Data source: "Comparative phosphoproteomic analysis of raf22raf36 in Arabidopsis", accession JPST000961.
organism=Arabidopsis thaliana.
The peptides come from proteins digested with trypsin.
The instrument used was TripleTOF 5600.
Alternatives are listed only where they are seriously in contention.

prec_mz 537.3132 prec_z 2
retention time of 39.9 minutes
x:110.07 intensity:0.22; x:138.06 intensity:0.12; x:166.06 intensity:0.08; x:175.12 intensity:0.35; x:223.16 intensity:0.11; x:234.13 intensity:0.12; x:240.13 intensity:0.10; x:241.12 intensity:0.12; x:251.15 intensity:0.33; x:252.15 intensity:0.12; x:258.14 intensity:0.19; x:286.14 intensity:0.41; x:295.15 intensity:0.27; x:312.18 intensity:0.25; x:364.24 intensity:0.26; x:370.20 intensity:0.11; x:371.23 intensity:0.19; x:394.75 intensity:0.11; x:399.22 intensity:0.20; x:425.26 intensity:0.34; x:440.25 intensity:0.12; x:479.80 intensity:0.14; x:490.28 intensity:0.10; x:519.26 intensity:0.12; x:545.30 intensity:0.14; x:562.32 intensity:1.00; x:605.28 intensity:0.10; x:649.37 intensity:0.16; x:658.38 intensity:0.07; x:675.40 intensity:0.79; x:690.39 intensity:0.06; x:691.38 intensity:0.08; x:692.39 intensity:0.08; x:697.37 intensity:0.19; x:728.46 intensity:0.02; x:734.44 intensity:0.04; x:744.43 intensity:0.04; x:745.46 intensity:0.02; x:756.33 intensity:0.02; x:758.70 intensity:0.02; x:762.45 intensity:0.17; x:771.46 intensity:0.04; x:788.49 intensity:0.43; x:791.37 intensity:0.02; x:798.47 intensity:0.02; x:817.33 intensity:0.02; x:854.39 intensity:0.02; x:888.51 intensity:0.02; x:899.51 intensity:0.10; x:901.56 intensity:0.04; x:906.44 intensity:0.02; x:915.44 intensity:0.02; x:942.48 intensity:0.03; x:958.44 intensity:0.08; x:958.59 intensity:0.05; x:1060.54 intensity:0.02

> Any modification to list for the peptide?
Yes. The peptide carries the following: deamidation on N1.

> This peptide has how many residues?
Number of residues: 9.

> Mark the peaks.
175.12 y1; 675.40 y5; 788.49 y6; 394.75 y6(2+); 901.56 y7; 958.59 y8; 479.80 y8(2+); 286.14 b3; 399.22 b4; 899.51 b8; 658.38 y5-NH3; 771.46 y6-NH3; 258.14 a3; 371.23 a4

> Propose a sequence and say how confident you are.
N[Deamidated]GILQMIKR 0.95

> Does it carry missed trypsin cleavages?
Yes, 1; the enzyme did not cut after K8.

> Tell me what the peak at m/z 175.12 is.
The ion y1 accounts for m/z 175.12: the last residue (R), charge 1+.

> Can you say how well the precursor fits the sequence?
From the calculated m/z, 537.3104, an error of +5.2 ppm follows.